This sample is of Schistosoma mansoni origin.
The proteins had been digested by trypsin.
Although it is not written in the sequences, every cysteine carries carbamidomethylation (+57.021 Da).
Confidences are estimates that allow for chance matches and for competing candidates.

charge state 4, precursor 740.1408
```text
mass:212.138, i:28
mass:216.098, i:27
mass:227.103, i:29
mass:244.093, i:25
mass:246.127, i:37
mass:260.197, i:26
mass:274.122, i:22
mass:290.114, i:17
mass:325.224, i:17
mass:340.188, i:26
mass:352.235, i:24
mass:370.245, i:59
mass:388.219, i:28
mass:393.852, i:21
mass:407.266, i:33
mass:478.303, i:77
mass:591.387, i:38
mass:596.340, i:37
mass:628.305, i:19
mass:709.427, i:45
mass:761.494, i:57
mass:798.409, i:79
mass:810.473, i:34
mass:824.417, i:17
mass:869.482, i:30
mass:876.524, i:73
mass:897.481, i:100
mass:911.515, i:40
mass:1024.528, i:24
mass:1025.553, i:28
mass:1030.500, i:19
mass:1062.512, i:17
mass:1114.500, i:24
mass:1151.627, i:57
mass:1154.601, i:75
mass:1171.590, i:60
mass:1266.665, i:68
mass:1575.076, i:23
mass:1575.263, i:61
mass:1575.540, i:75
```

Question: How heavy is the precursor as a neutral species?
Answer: First m/z − 1.00728, then × 4: 2956.534 Da.

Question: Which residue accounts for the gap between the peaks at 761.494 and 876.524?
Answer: Between the peaks lies a gap of 115.030, matching asparagine (N) with deamidation, for which the residue mass is 115.027.

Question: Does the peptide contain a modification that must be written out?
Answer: Yes, this peptide carries deamidation on N20.

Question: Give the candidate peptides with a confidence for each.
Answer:
* KIQPELTTNEVITSHDSSTN[+0.9840]GLIAFIK 99%

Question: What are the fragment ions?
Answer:
- 260.197: y2
- 407.266: y3
- 478.303: y4
- 591.387: y5
- 761.494: y7
- 876.524: y8
- 1151.627: y11
- 1266.665: y12
- 370.245: b3
- 596.340: b5
- 709.427: b6
- 810.473: b7
- 911.515: b8
- 1025.553: b9
- 1154.601: b10
- 352.235: b3-18
- 216.098: int TN
- 227.103: int PE
- 244.093: int NE
- 340.188: int PEL